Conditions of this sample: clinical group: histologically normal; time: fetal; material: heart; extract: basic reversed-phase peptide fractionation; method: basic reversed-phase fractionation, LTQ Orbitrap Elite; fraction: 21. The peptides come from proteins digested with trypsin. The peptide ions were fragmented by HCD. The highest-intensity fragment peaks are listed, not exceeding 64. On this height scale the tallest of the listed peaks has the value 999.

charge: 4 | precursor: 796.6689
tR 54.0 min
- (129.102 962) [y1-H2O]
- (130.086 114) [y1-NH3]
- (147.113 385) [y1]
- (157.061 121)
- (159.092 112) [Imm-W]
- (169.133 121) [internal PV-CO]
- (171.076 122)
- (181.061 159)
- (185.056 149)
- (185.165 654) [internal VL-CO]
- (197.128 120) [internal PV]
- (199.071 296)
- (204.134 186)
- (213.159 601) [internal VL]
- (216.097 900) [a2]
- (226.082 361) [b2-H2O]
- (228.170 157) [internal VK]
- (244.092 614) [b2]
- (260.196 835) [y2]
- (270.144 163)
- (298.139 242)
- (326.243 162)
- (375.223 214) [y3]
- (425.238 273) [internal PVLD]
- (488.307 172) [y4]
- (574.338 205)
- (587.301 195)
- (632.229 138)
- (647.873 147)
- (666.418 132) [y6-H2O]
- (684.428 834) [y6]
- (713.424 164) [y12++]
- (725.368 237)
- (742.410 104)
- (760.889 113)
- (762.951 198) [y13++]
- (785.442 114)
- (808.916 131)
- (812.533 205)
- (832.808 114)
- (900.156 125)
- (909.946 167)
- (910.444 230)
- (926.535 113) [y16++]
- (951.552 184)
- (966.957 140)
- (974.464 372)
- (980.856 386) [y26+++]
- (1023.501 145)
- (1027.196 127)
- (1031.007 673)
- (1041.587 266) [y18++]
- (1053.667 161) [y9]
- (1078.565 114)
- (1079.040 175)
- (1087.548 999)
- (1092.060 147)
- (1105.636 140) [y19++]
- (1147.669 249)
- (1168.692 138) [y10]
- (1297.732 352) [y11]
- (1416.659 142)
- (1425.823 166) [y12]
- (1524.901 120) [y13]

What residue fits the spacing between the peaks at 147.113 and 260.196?
gap=113.083; residue=leucine or isoleucine (L/I); residue mass=113.084

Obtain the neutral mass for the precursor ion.
The calculation (m/z − 1.00728) × 4 returns 3182.646 Da.

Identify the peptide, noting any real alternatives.
NEGGESDWVKTEEVVVKEDLQKPVLDLK (very strong)

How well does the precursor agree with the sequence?
The error is +3.7 ppm relative to the theoretical m/z of 796.6659.

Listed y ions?
y1, y2, y3, y4, y6, y9, y10, y11, y12, y13, y16, y18, y19 and y26.

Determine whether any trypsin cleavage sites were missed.
After K10 and K17; 2 in total.